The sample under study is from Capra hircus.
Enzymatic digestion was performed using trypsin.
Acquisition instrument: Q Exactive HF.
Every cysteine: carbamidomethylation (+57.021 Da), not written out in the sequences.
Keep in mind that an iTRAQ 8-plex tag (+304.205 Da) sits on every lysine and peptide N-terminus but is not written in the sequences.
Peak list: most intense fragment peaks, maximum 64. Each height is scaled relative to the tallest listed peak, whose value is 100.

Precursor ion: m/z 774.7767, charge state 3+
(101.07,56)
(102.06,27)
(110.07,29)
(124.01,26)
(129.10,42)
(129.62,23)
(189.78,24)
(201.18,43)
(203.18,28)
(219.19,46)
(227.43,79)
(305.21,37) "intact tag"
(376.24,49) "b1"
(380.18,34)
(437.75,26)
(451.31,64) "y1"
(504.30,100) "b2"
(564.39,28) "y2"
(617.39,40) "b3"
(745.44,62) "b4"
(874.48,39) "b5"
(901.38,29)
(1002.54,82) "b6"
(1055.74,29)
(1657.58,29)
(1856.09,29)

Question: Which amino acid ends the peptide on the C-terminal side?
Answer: K, that is, lysine.

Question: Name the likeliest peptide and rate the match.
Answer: {"AQLQEQVQALEESLK": "very high"}

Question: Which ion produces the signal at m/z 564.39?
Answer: The peak at m/z 564.39 comes from y2, that is, the last 2 residues (LK), charge 1+.